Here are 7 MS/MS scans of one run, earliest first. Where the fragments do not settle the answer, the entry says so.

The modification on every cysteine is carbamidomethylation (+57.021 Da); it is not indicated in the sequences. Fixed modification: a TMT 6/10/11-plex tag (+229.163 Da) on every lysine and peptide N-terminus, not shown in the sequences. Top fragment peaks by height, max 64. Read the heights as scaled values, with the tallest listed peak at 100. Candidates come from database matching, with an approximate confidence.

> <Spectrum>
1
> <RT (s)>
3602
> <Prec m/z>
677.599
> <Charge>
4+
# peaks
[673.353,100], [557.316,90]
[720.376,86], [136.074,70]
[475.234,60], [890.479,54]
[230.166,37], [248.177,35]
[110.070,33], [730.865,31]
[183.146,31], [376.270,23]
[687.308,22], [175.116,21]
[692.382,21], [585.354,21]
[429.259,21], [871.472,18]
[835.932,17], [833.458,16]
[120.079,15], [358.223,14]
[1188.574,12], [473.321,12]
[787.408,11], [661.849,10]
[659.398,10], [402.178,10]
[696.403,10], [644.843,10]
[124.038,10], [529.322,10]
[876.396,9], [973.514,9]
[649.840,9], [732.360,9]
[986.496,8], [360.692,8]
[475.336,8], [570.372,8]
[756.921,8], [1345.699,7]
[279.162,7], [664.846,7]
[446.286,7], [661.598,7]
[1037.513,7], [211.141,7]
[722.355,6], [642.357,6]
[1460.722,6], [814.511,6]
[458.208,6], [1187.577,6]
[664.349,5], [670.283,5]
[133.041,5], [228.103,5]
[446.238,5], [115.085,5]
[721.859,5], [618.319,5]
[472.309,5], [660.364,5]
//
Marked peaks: 175.12 is y1, 475.23 is y3, 687.31 is y5, 644.84 is y8^2+, 1345.70 is y9, 673.35 is y9^2+, 1460.72 is y10, 730.87 is y10^2+, 787.41 is y11^2+, 835.93 is y12^2+, 358.22 is b1, 429.26 is b2, 557.32 is b3, 720.38 is b4, 833.46 is b5, 890.48 is b6, 1037.51 is b7, 458.21 is y3-NH3, 670.28 is y5-NH3, 664.35 is y9-H2O^2+, 664.85 is y9-NH3^2+, 721.86 is y10-H2O^2+, 722.36 is y10-NH3^2+, 973.51 is b7-CH4SO, 529.32 is a3, 692.38 is a4, 661.60 is prec-CH4SO^4+, 183.15 is int. PI-CO, 211.14 is int. PI, 659.40 is int. GPFK, 110.07 is imm. H, 120.08 is imm. F, 136.07 is imm. Y, 230.17 is cleaved tag, 661.85 is prec-CH4SO^4+ isotope
Suggested sequence: QAQYLGM(ox)PIN(deam)GPFKPDHYR
P(correct): 99%
Matched intensity: 75%
Residues the ladder does not order: P12-K14, P15-D16, H17-Y18

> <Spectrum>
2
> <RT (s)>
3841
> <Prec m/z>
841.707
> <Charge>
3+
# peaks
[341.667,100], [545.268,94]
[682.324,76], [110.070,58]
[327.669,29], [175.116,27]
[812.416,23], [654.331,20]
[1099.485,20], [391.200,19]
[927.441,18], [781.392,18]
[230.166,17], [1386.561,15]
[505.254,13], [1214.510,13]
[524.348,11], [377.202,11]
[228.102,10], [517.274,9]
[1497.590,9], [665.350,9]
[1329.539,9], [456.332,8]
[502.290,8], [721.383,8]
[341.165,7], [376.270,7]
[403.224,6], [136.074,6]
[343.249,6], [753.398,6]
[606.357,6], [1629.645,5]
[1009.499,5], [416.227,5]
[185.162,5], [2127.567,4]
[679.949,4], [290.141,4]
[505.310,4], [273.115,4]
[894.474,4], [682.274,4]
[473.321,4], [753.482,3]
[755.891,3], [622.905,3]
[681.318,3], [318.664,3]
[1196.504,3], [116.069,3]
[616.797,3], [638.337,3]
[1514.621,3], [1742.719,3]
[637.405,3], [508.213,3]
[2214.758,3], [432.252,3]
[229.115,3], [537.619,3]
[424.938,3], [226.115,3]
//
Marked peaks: 175.12 is y1, 290.14 is y2, 403.22 is y3, 502.29 is y4, 665.35 is y5, 812.42 is y6, 927.44 is y7, 1099.49 is y9, 1214.51 is y10, 1329.54 is y11, 1386.56 is y12, 1514.62 is y13, 1629.65 is y14, 1742.72 is y15, 416.23 is b2, 545.27 is b3, 682.32 is b4, 341.67 is b4^2+, 781.39 is b5, 391.20 is b5^2+, 894.47 is b6, 1009.50 is b7, 505.25 is b7^2+, 273.12 is y2-NH3, 1196.50 is y10-H2O, 1497.59 is y13-NH3, 517.27 is a3, 654.33 is a4, 753.40 is a5, 229.12 is int. ID, 110.07 is imm. H, 136.07 is imm. Y, 230.17 is cleaved tag
Suggested sequence: EGEHVIDQGDDGDN(deam)FYVIDR
P(correct): 99%
Matched intensity: 79%
Protein: cAMP-dependent protein kinase type II-beta regulatory subunit (Prkar2b, P31324)
Residues the ladder does not order: E1-G2, G12-D13

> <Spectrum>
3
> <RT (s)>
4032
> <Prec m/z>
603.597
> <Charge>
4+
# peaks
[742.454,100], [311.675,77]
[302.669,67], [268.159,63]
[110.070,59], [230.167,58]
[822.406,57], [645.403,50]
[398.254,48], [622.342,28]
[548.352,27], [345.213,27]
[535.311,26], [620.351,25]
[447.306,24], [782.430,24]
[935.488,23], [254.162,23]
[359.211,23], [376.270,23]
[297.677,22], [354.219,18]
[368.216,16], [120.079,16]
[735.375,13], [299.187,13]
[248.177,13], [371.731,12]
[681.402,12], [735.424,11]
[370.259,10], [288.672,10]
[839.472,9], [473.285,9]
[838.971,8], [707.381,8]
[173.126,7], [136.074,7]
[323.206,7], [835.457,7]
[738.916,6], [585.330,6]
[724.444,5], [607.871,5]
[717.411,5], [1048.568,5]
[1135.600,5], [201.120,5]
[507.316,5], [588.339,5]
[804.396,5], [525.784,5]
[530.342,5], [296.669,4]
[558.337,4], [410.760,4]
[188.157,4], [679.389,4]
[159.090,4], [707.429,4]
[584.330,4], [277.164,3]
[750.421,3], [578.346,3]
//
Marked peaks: 376.27 is y1, 447.31 is y2, 548.35 is y3, 645.40 is y4, 323.21 is y4^2+, 742.45 is y5, 371.73 is y5^2+, 607.87 is y7^2+, 681.40 is y8^2+, 738.92 is y9^2+, 782.43 is y10^2+, 838.97 is y11^2+, 299.19 is b1, 398.25 is b2, 535.31 is b3, 268.16 is b3^2+, 622.34 is b4, 311.68 is b4^2+, 735.42 is b5, 368.22 is b5^2+, 525.78 is b8^2+, 835.46 is b11^2+, 530.34 is y3-H2O, 724.44 is y5-H2O, 839.47 is y6-H2O, 1048.57 is y15-NH3^2+, 302.67 is b4-H2O^2+, 717.41 is b5-H2O, 359.21 is b5-H2O^2+, 370.26 is a2, 507.32 is a3, 707.43 is a5, 173.13 is int. SL-CO, 201.12 is int. SL, 473.29 is int. KD, 620.35 is int. DFK, 707.38 is int. SDFK, 735.38 is int. DFKD, 110.07 is imm. H, 120.08 is imm. F, 230.17 is cleaved tag
Suggested sequence: S(-h2o)VHSLISDFKDPPTAK
P(correct): 90%
Matched intensity: 78%
Protein: Syntaxin-binding protein 1 (Stxbp1, O08599)
Residues the ladder does not order: K10-D11

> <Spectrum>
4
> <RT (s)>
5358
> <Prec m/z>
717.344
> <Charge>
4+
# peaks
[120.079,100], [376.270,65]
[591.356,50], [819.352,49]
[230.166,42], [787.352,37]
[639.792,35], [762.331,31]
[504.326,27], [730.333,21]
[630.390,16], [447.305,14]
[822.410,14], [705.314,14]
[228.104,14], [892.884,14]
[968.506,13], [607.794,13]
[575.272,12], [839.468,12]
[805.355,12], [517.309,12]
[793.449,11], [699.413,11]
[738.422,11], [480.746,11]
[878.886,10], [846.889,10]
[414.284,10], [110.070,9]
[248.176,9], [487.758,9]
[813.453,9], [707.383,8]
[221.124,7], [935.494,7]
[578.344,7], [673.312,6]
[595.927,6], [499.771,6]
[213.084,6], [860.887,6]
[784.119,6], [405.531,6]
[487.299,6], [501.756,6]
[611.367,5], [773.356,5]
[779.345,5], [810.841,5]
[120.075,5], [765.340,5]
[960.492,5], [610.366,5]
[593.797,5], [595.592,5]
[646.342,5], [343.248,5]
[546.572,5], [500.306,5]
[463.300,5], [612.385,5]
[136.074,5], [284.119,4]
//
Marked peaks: 376.27 is y1, 504.33 is y2, 591.36 is y3, 738.42 is y4, 839.47 is y5, 968.51 is y6, 500.31 is b2, 501.76 is b6^2+, 575.27 is b7^2+, 639.79 is b8^2+, 705.31 is b9^2+, 762.33 is b10^2+, 819.35 is b11^2+, 892.88 is b12^2+, 487.30 is y2-NH3, 810.84 is b11-NH3^2+, 120.08 is imm. F, 230.17 is cleaved tag
Suggested sequence: NRPEEFM(ox)EMNNFIETFSQK with an M+1 precursor
P(correct): 99%
Matched intensity: 55%
Protein: Sorting nexin-7 (Snx7, Q9CY18)
Residues the ladder does not order: N1-R2, P3-F6

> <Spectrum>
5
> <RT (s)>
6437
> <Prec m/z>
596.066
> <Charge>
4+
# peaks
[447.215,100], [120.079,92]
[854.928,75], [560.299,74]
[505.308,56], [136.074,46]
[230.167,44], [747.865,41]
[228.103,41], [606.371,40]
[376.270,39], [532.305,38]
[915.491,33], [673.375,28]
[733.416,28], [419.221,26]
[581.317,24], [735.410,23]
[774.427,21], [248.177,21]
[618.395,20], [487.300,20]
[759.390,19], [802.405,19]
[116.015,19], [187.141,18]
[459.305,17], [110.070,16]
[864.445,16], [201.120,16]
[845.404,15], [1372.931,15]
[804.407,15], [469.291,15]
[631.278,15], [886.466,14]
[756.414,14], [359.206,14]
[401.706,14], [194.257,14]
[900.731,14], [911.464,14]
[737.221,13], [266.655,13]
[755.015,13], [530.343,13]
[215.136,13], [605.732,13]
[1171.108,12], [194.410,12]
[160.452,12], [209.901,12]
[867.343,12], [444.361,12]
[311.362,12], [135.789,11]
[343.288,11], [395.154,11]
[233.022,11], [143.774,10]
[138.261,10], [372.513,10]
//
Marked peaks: 376.27 is y1, 459.31 is y2, 606.37 is y3, 735.41 is y4, 864.45 is y5, 747.87 is y10^2+, 804.41 is y11^2+, 854.93 is y12^2+, 911.46 is y13^2+, 447.22 is b2, 560.30 is b3, 673.38 is b4, 774.43 is b5, 759.39 is b11^2+, 359.21 is y4-H2O^2+, 756.41 is b5-H2O, 419.22 is a2, 532.31 is a3, 187.14 is int. LT-CO, 215.14 is int. LT, 120.08 is imm. F, 230.17 is cleaved tag
Suggested sequence: GCILTLVERMDEEFT(-h2o)K
P(correct): 90%
Matched intensity: 53%
Protein: Eukaryotic translation initiation factor 3 subunit C (Eif3c, Q8R1B4)
Residues the ladder does not order: G1-C2, V7-D11

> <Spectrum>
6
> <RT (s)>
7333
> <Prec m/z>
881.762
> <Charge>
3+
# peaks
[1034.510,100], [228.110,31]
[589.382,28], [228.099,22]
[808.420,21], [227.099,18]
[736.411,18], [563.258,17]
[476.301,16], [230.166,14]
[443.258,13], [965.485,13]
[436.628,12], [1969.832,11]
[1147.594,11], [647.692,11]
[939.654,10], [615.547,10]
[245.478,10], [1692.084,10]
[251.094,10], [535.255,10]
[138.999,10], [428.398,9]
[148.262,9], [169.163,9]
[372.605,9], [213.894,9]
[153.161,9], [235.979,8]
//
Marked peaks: 808.42 is y6, 1034.51 is y8, 1147.59 is y9, 476.30 is b2, 589.38 is b3, 736.41 is b4, 965.49 is b6, 230.17 is cleaved tag
Suggested sequence: VFIM(ox)DNCEELIPEYLN(-nh3)FIR
P(correct): 35%

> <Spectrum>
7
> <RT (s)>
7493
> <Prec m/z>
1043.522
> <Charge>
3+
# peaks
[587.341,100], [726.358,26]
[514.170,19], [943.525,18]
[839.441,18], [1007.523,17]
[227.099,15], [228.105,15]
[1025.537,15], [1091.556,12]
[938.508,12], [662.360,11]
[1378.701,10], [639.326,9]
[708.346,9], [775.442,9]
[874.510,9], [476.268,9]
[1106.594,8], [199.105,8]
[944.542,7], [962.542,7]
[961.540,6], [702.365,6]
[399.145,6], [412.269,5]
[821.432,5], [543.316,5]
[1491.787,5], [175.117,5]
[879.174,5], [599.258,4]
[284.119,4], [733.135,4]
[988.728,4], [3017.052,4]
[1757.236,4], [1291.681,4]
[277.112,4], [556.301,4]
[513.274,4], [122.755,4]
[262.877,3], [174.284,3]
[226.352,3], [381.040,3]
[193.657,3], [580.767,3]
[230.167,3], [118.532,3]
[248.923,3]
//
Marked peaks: 175.12 is y1, 587.34 is y5, 702.37 is y6, 1091.56 is y9, 1291.68 is y11, 1378.70 is y12, 1491.79 is y13, 476.27 is b2, 639.33 is b3, 726.36 is b4, 839.44 is b5, 938.51 is b6, 1025.54 is b7, 412.27 is b2-CH4SO, 662.36 is b4-CH4SO, 708.35 is b4-H2O, 775.44 is b5-CH4SO, 821.43 is b5-H2O, 874.51 is b6-CH4SO, 961.54 is b7-CH4SO, 1007.52 is b7-H2O, 1106.59 is b8-H2O, 199.11 is int. PT, 227.10 is int. PE, 277.11 is int. FE, 284.12 is int. PEG, 399.15 is int. PEGN(deam), 514.17 is int. PEGN(deam)D, 230.17 is cleaved tag, 962.54 is b7-CH4SO isotope
Suggested sequence: M(ox)VYSLVSVPEGN(deam)DISSIFELDPTTLR
P(correct): 70%
Lower-ranked matches: M(ox)VYSLVSVPEGNDISSIFELDPTTLR with an M+1 precursor - 20%
Either deamidation, or the instrument picked a heavier isotope.
Protein: Inositol 1,4,5-trisphosphate-gated calcium channel ITPR1 (Itpr1, P11881)

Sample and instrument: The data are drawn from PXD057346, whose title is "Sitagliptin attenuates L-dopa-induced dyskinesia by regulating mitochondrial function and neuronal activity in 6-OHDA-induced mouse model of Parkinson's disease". Sample origin: Mus musculus. Striatal proteins digested on S-Trap with trypsin/LysC, TMT 11-plex labelled, pooled, high-pH reversed-phase fractionated into 24 fractions; nanoLC on C18 with Orbitrap Exploris 240 plus FAIMS Pro (CV -45/-60), HCD MS/MS. Recorded for this sample: run type: fraction series; material: striatum; mixed conditions: vehicle + L-dopa and sitagliptin + L-dopa; fraction: fraction 07. Proteins were digested with trypsin. Instrument: Orbitrap Exploris 240; fragmentation: HCD.